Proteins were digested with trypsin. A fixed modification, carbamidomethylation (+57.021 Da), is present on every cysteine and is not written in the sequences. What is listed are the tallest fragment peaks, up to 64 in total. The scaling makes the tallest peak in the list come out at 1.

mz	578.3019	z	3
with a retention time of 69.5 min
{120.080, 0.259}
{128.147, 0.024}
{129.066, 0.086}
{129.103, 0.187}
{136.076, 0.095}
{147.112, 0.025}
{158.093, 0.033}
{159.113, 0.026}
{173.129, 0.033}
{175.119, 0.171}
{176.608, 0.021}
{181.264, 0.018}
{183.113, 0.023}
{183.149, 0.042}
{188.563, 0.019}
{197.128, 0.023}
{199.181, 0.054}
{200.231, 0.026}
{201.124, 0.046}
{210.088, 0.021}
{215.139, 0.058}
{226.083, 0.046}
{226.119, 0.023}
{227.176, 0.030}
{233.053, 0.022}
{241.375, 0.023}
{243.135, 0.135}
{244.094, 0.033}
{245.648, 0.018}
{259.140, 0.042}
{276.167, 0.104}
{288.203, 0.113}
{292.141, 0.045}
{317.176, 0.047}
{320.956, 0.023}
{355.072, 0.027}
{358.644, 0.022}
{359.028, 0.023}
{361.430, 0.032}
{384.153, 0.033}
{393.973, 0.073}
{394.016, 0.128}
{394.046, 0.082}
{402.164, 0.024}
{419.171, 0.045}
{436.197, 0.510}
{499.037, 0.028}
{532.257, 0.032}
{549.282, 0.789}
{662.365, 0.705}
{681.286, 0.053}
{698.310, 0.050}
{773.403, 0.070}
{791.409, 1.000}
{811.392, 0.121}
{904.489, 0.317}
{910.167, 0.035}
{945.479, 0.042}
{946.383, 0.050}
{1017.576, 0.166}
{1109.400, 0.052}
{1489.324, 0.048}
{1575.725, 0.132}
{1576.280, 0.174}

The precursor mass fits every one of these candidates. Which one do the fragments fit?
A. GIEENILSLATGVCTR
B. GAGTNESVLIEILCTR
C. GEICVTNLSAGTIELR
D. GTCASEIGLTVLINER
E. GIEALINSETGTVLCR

Pick B, GAGTNESVLIEILCTR.

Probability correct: 99%
Fragment assignments: 129.066 = b2, 158.093 = a3, 175.119 = y1, 199.181 = internal LI-28, 210.088 = y3-17^2+, 215.139 = internal IE-28, 226.083 = internal NE-18, 227.176 = internal LI, 243.135 = internal IE, 244.094 = internal NE, 259.140 = y2-17, 276.167 = y2, 384.153 = b5-17, 402.164 = internal GTNE, 419.171 = y3-17, 436.197 = y3, 532.257 = y4-17, 549.282 = y4, 662.365 = y5, 698.310 = b8-18, 773.403 = y6-18, 791.409 = y6, 811.392 = b9-18, 904.489 = y7, 1017.576 = y8